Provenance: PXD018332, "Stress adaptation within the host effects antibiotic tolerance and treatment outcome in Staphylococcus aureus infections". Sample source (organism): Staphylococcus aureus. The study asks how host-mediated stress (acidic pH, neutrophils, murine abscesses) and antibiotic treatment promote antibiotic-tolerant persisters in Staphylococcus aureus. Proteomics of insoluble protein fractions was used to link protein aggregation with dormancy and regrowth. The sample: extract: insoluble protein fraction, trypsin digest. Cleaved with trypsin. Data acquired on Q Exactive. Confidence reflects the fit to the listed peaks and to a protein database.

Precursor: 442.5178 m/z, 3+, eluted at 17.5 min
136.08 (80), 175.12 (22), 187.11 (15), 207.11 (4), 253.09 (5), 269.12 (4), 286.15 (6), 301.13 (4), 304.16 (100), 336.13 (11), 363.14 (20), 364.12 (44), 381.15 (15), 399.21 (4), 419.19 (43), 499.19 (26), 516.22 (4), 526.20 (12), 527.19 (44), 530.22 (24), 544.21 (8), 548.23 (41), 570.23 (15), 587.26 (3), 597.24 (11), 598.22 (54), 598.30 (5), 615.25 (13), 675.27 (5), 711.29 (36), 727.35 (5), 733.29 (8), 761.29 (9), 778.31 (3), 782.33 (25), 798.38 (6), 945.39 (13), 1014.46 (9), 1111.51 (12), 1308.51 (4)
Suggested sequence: QDHYAYEDER
Assignment confidence: very high
Modified residues: none; Calculated monoisotopic mass: 1324.5320 Da; Mass error: -0.3 ppm; Bonds covered: 7 of 9; Measured neutral mass: 1324.532 Da; Residues whose order the peaks leave open: Q1-H3
Fragment assignments: 136.08 -> Imm-Y, 175.12 -> y(1)+, 253.09 -> DH internal, 286.15 -> y(2)-H2O+, 301.13 -> HY internal, 304.16 -> y(2)+, 363.14 -> b(3)-H2O+, 364.12 -> b(3)-NH3+, 381.15 -> b(3)+, 419.19 -> y(3)+, 516.22 -> a(4)+, 526.20 -> b(4)-H2O+, 527.19 -> b(4)-NH3+, 530.22 -> y(4)-H2O+, 544.21 -> b(4)+, 548.23 -> y(4)+, 587.26 -> a(5)+, 597.24 -> b(5)-H2O+, 598.22 -> b(5)-NH3+, 615.25 -> b(5)+, 711.29 -> y(5)+, 761.29 -> b(6)-NH3+, 778.31 -> b(6)+, 782.33 -> y(6)+, 945.39 -> y(7)+
Probable co-eluting peptide: DVPSEAEAQSHR/3 at m/z 442.54, with 399.21 -> y(3)+, 598.30 -> y(5)+, 727.35 -> y(6)+, 798.38 -> y(7)+, 1014.46 -> y(9)+, 1111.51 -> y(10)+